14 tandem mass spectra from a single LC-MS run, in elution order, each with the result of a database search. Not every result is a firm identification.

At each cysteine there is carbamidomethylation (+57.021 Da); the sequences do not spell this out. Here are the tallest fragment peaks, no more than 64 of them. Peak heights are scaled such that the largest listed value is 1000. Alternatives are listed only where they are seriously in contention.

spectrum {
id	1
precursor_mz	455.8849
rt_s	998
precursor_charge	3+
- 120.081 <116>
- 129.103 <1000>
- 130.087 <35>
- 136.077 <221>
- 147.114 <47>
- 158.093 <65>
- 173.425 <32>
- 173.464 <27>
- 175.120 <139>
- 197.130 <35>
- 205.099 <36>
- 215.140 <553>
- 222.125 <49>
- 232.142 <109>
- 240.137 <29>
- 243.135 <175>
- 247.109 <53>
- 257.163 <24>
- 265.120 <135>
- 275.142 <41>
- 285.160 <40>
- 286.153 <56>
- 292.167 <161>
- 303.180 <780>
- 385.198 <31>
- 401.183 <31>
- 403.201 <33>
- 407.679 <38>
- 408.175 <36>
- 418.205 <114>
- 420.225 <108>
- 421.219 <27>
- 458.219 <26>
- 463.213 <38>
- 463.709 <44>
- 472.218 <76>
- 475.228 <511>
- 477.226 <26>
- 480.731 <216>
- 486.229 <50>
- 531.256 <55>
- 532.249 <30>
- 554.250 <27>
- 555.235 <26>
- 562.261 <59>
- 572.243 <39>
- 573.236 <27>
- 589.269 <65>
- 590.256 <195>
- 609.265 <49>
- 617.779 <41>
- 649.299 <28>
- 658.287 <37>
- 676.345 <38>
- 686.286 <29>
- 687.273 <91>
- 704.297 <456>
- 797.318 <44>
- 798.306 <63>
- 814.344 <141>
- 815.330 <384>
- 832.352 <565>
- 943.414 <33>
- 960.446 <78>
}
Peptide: LEYKQNN(deam)GDAGR, 0.95
Molecular formula: C56H88N18O22
Intensity explained: 69%
Fragment matches: immonium Y (136.077); y1-NH3 (158.093); y1 (175.120); a2 (215.140); y2 (232.142); b2 (243.135); KQ internal (257.163); y3-NH3 (286.153); YK internal (292.167); y3 (303.180); y4-NH3 (401.183); y8-H2O^2 (407.679); y4 (418.205); YKQ internal (420.225); y9-NH3^2 (472.218); y5 (475.228); y9^2 (480.731); KQNN(deam) internal (486.229); y10^2 (562.261); y6-H2O (572.243); y6 (590.256); y11-H2O^2 (617.779); y7-H2O (686.286); y7-NH3 (687.273); y7 (704.297); y8-H2O (814.344); y8-NH3 (815.330); y8 (832.352); y9 (960.446)

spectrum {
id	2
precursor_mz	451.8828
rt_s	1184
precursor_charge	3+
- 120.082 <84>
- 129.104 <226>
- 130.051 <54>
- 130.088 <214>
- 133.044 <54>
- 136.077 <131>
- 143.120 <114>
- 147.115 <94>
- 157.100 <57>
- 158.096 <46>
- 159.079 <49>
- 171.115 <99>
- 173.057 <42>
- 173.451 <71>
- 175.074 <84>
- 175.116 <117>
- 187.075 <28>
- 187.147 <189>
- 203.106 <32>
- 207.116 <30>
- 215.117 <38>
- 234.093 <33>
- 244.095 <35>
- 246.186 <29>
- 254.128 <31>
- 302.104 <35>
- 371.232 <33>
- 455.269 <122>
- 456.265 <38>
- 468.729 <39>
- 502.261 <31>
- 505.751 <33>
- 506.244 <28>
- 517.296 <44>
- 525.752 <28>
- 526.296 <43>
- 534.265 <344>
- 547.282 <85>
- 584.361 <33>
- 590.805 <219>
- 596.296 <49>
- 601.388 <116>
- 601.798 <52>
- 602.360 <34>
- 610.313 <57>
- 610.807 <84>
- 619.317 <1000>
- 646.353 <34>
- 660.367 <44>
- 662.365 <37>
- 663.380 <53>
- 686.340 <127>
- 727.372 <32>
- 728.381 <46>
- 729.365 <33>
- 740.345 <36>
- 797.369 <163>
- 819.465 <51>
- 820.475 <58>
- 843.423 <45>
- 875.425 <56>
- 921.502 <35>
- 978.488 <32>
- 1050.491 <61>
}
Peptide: DSFKDNEEQIK with an M+1 precursor, 0.99
Molecular formula: C57H89N15O23
Intensity explained: 37%
Fragment matches: immonium F (120.082); y1-H2O (129.104); y1-NH3 (130.088); y1 (147.115); a2 (175.074); y3-NH3 (371.232); y8^2 (502.261); y4 (517.296); y10-H2O^2 (610.313); y10-NH3^2 (610.807); y10^2 (619.317); y5 (646.353); y7 (875.425)

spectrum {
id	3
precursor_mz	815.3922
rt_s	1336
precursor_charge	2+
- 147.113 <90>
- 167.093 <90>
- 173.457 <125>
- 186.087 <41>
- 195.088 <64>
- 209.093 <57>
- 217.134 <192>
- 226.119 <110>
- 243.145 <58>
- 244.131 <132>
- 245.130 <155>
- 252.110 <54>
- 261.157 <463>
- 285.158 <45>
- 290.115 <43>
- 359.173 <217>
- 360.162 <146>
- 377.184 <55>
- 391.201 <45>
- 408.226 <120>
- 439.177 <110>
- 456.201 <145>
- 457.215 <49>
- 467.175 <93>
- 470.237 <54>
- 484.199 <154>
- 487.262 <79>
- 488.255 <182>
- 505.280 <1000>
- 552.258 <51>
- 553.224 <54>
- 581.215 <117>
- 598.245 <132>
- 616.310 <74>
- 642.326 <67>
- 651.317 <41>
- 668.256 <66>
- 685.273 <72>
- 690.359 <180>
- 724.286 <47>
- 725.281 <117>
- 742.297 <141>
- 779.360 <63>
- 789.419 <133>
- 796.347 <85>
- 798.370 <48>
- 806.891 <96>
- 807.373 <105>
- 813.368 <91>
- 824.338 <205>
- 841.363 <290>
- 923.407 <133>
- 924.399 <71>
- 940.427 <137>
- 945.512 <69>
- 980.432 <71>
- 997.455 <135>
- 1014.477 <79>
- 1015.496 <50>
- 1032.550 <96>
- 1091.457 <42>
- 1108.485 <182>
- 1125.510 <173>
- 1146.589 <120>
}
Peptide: W(diox)AGHNSGVVGQPFNK, 0.85; alternatively something else, 0.15
Molecular formula: C72H104N22O22
Intensity explained: 79%
Fragment matches: y1 (147.113); GH-CO internal (167.093); GQ internal (186.087); GH internal (195.088); PF-CO internal (217.134); QP internal (226.119); y2-H2O (243.145); y2-NH3 (244.131); PF internal (245.130); HN internal (252.110); y2 (261.157); VGQ internal (285.158); b2 (290.115); PFN internal (359.173); y3-NH3 (391.201); y3 (408.226); a4 (456.201); b4 (484.199); y4-NH3 (488.255); y4 (505.280); b5-NH3 (581.215); b5 (598.245); y5-NH3 (616.310); y12^2 (642.326); b6 (685.273); y6 (690.359); b7-H2O (724.286); b7 (742.297); y7 (789.419); p-NH3^2 (806.891); a8 (813.368); b8-NH3 (824.338); b8 (841.363); b9-NH3 (923.407); b9 (940.427); y9 (945.512); b10-NH3 (980.432); b10 (997.455); y10 (1032.550); b11-NH3 (1108.485); b11 (1125.510); y11 (1146.589)

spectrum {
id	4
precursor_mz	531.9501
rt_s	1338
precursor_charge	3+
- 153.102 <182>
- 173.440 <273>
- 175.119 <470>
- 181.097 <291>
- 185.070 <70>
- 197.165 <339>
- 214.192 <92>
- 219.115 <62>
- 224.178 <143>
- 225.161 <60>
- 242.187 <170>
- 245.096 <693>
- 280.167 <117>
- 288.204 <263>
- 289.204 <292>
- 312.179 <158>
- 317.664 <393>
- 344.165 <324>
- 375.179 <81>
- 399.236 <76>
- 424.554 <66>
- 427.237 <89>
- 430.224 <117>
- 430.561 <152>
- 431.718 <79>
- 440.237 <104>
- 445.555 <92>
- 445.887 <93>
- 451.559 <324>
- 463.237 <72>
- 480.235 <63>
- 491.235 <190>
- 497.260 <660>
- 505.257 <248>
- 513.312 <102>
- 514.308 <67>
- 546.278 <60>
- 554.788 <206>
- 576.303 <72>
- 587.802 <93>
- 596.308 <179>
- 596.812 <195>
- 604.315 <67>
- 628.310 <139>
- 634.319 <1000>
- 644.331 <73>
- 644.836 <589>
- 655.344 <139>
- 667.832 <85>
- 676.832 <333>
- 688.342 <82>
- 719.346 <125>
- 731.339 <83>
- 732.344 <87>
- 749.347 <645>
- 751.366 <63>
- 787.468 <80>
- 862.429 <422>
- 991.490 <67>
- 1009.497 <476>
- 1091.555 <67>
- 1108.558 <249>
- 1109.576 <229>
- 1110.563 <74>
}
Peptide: KIPM(ox)VFLN(deam)HGQHR, 0.98
Molecular formula: C71H112N22O18S
Intensity explained: 69%
Fragment matches: y1 (175.119); a2 (214.192); b2-H2O (224.178); b2-NH3 (225.161); b2 (242.187); PM(ox) internal (245.096); y2 (312.179); y5^2 (317.664); PM(ox)V internal (344.165); y6^2 (375.179); y7^2 (431.718); y3 (440.237); y11^3 (451.559); y4-NH3 (480.235); PM(ox)VF internal (491.235); y4 (497.260); y8^2 (505.257); y9-NH3^2 (546.278); y9^2 (554.788); y10-CH4SO^2 (596.308); y10-CH4SO^2 isotope (596.812); PM(ox)VFL internal (604.315); y10^2 (628.310); y5 (634.319); y11-CH4SO^2 (644.836); y11^2 (676.832); PM(ox)VFLN(deam) internal (719.346); y6 (749.347); y7 (862.429); y8 (1009.497); y9 (1108.558)

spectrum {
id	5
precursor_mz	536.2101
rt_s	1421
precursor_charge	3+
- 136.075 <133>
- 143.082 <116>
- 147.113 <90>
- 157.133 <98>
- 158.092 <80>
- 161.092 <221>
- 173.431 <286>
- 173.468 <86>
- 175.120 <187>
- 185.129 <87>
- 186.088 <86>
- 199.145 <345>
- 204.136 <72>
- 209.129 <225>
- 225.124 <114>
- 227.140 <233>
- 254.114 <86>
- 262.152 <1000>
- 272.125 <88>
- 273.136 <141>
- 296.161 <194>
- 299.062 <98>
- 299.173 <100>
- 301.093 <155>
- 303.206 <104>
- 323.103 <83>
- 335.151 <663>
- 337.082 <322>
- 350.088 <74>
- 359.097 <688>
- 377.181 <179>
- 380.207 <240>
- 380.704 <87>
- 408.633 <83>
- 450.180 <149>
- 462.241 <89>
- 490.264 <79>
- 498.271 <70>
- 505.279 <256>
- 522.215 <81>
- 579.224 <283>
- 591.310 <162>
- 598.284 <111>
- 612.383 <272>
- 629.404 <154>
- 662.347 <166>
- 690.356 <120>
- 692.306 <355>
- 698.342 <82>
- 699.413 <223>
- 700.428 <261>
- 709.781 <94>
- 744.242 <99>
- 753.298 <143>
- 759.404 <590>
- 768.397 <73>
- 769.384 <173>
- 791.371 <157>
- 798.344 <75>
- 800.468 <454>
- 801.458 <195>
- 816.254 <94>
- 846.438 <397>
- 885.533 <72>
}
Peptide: TSNTCDVVLEDCR with a calcium ion in place of two protons (+37.947 Da); the site is not settled, 0.90
Fragment matches: y1-NH3 (158.092); a2 (161.092); y1 (175.120); y2 (335.151); y3 (450.180); y8^2 (522.215); y4 (579.224); y5 (692.306); y11^2 (709.781); y12^2 (753.298); y6 (791.371); b7 (816.254)

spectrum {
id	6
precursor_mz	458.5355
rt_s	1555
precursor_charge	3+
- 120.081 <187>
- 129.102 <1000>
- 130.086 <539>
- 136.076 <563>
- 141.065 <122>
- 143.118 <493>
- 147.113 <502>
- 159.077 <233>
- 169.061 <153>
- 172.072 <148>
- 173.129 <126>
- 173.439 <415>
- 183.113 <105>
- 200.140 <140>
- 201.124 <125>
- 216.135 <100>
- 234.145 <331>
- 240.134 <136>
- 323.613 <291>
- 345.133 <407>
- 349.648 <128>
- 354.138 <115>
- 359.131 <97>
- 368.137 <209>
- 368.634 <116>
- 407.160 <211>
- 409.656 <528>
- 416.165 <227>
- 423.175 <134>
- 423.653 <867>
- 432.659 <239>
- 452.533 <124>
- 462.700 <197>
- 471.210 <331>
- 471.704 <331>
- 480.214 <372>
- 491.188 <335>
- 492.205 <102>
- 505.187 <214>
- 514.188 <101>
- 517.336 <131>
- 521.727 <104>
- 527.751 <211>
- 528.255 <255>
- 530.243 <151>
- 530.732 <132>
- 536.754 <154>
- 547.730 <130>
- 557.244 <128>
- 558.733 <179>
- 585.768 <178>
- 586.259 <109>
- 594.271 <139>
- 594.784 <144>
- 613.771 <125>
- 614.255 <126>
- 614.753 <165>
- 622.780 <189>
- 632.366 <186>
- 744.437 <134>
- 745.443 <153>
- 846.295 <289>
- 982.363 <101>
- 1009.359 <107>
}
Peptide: unassigned

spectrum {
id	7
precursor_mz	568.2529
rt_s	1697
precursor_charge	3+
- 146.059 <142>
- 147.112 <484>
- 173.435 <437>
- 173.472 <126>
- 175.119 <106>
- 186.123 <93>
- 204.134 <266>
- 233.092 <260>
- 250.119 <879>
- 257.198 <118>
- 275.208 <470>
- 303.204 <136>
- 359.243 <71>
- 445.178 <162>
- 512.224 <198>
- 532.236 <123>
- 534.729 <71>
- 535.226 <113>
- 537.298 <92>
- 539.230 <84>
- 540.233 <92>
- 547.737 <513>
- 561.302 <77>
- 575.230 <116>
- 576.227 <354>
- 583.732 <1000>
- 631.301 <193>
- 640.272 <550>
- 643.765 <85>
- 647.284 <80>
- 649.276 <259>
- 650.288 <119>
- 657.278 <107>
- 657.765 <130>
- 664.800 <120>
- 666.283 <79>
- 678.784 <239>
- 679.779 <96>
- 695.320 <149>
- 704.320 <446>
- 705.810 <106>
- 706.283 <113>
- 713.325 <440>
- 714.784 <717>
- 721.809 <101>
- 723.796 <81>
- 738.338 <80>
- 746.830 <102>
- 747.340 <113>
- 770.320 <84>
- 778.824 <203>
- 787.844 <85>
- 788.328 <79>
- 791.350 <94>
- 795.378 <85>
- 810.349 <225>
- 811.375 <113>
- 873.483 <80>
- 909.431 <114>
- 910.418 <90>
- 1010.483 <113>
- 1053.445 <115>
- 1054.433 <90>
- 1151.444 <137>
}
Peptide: NYPYALAGYDFDKK + a calcium ion in place of two protons (+37.947 Da) (site open), 0.35; alternatively something else, 0.65
Fragment matches: y1 (147.112); a2 (250.119); y2-H2O (257.198); y2 (275.208); y4 (537.298); y9-NH3^2 (539.230); y9^2 (547.737); y11^2 (664.800); y12-H2O^2 (704.320); y12^2 (713.325); b13-NH3^2 (770.320); b13^2 (778.824)

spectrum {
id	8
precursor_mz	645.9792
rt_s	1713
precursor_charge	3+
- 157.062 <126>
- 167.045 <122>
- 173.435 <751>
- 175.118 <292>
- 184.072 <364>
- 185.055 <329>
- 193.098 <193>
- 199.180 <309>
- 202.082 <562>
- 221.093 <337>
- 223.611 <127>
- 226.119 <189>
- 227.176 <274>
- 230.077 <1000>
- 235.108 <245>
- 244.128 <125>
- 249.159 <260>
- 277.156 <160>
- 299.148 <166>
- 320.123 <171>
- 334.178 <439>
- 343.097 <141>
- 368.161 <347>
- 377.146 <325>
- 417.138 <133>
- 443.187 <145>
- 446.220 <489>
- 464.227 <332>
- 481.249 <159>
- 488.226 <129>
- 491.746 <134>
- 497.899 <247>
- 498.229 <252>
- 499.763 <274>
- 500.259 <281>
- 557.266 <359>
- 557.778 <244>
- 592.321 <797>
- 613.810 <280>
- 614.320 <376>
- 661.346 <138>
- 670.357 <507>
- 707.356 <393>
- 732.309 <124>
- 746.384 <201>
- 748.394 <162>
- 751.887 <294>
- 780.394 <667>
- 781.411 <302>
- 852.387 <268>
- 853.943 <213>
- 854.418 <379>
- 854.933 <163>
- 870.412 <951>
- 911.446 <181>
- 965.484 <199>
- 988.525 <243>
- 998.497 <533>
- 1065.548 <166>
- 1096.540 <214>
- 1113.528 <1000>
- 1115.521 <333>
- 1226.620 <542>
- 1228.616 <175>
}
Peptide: NDFGYLIDKYDKW(ox)SR, 0.35; alternatively NDFGYIIDKYDKW(ox)SR, 0.35; alternatively something else, 0.30
I/L variants: identical fragment masses.
Fragment matches, assuming the first: y1 (175.118); GY-CO internal (193.098); LI-CO internal (199.180); a2 (202.082); GY internal (221.093); y3-H2O^2 (223.611); LI internal (227.176); b2 (230.077); DK internal (244.128); YL-CO internal (249.159); YL internal (277.156); DFG internal (320.123); GYL internal (334.178); FGY internal (368.161); b3 (377.146); b4-NH3 (417.138); y3-H2O (446.220); y3 (464.227); FGYL internal (481.249); y7^2 (499.763); y8^2 (557.266); y4 (592.321); y9^2 (613.810); y10-H2O^2 (661.346); y10^2 (670.357); y5 (707.356); y11^2 (751.887); y12^2 (780.394); y6-H2O (852.387); y13^2 (853.943); y6 (870.412); y14^2 (911.446); y7 (998.497); y8 (1113.528); y9 (1226.620)

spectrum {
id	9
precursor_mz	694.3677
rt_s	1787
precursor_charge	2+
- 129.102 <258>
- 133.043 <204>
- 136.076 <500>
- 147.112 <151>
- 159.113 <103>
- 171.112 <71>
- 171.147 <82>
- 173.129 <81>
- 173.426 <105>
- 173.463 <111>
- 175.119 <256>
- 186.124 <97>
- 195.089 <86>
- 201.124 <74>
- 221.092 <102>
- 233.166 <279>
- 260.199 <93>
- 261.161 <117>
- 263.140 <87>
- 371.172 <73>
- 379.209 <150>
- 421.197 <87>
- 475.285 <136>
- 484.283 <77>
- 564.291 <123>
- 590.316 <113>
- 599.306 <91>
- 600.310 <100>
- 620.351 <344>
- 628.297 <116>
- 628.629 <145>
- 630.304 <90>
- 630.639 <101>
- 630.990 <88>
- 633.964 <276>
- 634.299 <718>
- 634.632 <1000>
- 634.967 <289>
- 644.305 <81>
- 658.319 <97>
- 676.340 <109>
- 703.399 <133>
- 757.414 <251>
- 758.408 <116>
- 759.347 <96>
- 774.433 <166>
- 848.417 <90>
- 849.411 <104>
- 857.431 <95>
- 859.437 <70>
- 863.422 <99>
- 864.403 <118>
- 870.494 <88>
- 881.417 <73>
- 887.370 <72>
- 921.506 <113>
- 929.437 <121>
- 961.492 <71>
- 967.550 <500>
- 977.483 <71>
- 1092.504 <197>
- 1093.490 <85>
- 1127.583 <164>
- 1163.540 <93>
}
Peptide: FICPLHGVVW(kyn)R, 0.85; alternatively something else, 0.15
Molecular formula: C65H98N18O14S
Intensity explained: 26%
Fragment matches: immonium C(cam) (133.043); y1 (175.119); a2 (233.166); b2 (261.161); y6^2 (379.209); b3 (421.197); y8^2 (484.283); y9^2 (564.291); y5 (620.351); y6 (757.414); y7 (870.494); y8 (967.550); y9 (1127.583)

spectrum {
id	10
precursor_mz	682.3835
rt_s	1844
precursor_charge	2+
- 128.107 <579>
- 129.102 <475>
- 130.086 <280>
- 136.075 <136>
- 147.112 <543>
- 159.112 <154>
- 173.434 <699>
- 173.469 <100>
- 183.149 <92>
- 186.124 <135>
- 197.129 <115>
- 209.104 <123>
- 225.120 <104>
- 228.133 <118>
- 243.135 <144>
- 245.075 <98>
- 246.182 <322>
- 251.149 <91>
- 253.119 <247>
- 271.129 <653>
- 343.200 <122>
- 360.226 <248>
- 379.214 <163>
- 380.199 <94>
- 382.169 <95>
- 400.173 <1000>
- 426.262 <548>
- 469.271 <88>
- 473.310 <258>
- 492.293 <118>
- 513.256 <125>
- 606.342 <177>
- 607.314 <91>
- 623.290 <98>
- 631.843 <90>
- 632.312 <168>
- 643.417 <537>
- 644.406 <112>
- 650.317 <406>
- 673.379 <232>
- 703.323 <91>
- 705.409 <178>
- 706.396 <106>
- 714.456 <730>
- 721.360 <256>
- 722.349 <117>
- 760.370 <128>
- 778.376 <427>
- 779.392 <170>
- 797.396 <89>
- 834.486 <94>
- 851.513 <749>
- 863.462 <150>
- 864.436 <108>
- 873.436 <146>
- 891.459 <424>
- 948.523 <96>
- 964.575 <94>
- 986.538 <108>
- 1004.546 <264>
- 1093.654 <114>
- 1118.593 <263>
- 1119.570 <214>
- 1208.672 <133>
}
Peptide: (ac)-LDELHAGILNVK, 0.90
Molecular formula: C61H102N16O19
Intensity explained: 72%
Fragment matches: a1 (128.107); y1-H2O (129.102); y1-NH3 (130.086); y1 (147.112); HA internal (209.104); a2 (243.135); y2 (246.182); LH internal (251.149); b2-H2O (253.119); b2 (271.129); y3-NH3 (343.200); y3 (360.226); b3 (400.173); y8^2 (426.262); y4 (473.310); b4 (513.256); b5-H2O (632.312); y6 (643.417); b5 (650.317); p-H2O^2 (673.379); y7 (714.456); b6 (721.360); b7-H2O (760.370); b7 (778.376); y8-NH3 (834.486); y8 (851.513); a8 (863.462); b8 (891.459); b9-H2O (986.538); b9 (1004.546); y10 (1093.654); b10 (1118.593); y11 (1208.672)

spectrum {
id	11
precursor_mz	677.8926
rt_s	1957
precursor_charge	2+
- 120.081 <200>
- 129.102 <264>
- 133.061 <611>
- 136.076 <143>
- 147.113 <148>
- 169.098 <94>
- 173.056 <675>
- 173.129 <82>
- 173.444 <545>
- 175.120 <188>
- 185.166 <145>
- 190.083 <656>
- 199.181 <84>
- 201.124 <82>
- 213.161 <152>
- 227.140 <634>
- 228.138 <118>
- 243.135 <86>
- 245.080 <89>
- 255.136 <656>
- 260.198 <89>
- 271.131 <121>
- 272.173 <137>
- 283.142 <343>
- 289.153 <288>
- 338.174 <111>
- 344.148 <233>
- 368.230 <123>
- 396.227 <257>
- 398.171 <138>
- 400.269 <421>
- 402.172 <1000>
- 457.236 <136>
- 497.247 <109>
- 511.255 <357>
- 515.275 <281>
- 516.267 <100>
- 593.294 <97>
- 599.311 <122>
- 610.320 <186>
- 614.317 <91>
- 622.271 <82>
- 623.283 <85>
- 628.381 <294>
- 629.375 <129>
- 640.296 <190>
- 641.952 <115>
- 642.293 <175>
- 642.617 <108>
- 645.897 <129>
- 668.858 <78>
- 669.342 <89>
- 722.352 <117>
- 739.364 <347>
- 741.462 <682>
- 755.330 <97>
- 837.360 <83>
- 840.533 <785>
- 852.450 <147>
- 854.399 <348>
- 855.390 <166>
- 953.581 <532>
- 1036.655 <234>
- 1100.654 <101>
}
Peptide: (+26)-DLM(ox)IVILDKPR, 0.70; alternatively something else, 0.30
Fragment matches: y1 (175.120); a2 (227.140); b2 (255.136); y2 (272.173); b3-CH4SO (338.174); y3 (400.269); b3 (402.172); b4-H2O (497.247); y5 (628.381); p-CH4SO^2 (645.897); y6 (741.462); y7 (840.533); y9-CH4SO (1036.655); y9 (1100.654)

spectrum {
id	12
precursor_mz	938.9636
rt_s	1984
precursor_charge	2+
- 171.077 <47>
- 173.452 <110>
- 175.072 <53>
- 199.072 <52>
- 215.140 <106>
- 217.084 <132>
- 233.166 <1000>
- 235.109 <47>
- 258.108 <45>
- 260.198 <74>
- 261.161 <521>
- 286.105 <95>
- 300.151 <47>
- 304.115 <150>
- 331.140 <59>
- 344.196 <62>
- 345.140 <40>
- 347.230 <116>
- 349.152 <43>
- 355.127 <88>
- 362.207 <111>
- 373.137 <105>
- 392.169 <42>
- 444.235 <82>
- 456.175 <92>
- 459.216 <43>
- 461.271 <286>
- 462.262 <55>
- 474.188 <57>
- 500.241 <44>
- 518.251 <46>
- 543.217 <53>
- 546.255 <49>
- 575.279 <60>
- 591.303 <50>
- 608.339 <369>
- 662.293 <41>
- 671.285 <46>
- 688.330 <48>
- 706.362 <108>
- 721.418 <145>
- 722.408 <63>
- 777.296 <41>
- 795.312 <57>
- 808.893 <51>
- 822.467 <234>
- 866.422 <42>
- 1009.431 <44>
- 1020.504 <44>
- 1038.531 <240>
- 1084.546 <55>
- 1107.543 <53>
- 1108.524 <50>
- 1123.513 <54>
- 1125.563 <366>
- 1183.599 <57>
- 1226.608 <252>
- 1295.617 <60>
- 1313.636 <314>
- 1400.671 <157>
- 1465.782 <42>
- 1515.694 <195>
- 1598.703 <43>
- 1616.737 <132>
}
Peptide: FLTN(deam)SSTSTDTLFNSIK, 0.99
Molecular formula: C82H129N19O31
Intensity explained: 67%
Fragment matches: a2 (233.166); y2 (260.198); b2 (261.161); b3-H2O (344.196); y3 (347.230); b3 (362.207); y4-NH3 (444.235); b4-H2O (459.216); y4 (461.271); b5-H2O (546.255); y5-NH3 (591.303); y5 (608.339); y6 (721.418); y15^2 (808.893); y7 (822.467); y9 (1038.531); y10-H2O (1107.543); y10-NH3 (1108.524); y10 (1125.563); y11 (1226.608); y12-H2O (1295.617); y12 (1313.636); y13 (1400.671); y14 (1515.694); y15 (1616.737)

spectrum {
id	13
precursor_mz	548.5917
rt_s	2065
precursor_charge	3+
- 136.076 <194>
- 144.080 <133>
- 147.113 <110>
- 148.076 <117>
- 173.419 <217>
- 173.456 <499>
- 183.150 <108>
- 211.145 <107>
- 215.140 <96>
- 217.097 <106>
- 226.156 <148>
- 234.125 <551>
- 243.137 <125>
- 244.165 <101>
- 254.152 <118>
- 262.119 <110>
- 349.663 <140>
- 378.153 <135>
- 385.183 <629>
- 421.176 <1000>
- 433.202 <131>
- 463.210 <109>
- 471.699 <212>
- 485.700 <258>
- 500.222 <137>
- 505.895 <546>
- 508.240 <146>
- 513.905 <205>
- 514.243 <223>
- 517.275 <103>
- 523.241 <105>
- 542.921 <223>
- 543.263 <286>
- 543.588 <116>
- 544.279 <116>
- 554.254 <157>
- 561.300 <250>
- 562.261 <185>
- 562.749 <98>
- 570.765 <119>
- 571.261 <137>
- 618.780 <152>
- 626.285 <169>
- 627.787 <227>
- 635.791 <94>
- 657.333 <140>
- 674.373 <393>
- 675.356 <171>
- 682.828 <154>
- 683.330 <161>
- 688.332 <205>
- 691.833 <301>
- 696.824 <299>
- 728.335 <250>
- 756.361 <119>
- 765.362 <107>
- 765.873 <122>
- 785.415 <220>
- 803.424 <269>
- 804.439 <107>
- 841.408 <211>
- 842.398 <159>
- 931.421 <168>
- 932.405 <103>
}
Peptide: NFLEALDELEREK plus a calcium ion in place of two protons (+37.947 Da), site not determined, 0.90
Fragment matches: y1 (147.113); a2 (234.125); b2 (262.119); p-NH3^3 (542.921); y4-NH3 (544.279); y4 (561.300); y9^2 (570.765); y9^2 isotope (571.261); y10-H2O^2 (626.285); y11-H2O^2 (682.828); y11-H2O^2 isotope (683.330); y11^2 (691.833); y12-H2O^2 (756.361); y12^2 (765.362); y6-H2O (785.415); y6 (803.424)

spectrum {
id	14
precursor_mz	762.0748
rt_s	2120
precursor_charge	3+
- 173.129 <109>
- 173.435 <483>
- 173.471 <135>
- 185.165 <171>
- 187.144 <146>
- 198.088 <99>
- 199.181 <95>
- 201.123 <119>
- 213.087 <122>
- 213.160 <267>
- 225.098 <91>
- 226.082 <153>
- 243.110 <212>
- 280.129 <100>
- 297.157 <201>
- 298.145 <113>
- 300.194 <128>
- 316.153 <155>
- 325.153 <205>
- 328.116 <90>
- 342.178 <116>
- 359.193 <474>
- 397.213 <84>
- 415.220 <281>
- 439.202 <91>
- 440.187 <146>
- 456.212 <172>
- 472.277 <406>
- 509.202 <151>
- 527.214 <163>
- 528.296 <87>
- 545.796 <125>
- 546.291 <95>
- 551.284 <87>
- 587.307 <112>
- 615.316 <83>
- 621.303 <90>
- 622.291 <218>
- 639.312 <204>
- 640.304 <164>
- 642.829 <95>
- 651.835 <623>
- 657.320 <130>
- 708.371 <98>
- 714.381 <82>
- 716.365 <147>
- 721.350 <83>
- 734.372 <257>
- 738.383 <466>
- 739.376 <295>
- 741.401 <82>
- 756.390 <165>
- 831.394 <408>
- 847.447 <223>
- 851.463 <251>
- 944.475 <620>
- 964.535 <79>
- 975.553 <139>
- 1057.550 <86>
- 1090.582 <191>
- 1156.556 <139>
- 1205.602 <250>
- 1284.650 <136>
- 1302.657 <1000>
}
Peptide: QNVDSLVIIPN(deam)DKLFDLPDK, 0.99
Molecular formula: C103H166N24O34
Intensity explained: 66%
Fragment matches: SL-CO internal (173.129); LV-CO internal (185.165); SL internal (201.123); PN(deam) internal (213.087); LV internal (213.160); b2-H2O (225.098); b2-NH3 (226.082); b2 (243.110); SLV internal (300.194); DSL internal (316.153); b3-NH3 (325.153); PN(deam)D internal (328.116); b3 (342.178); y3 (359.193); y7-H2O^2 (415.220); PN(deam)DK internal (456.212); y4 (472.277); b5-NH3 (527.214); y9^2 (545.796); y5 (587.307); b6-H2O (639.312); b6-NH3 (640.304); y11-H2O^2 (642.829); y11^2 (651.835); b6 (657.320); y12^2 (708.371); y6-H2O (716.365); y6 (734.372); b7-H2O (738.383); b7 (756.390); y7 (847.447); b8-H2O (851.463); b9-H2O (964.535); y8 (975.553); y9 (1090.582); y10 (1205.602); y11-H2O (1284.650); y11 (1302.657)

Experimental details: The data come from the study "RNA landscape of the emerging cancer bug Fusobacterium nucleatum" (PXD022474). The sample material stems from Fusobacterium nucleatum subsp. nucleatum ATCC 23726. Conditions of this sample: strain: ATCC 23726. Enzyme used for proteolysis: trypsin. The fragmentation method was HCD, and the measurements were made on Orbitrap Fusion.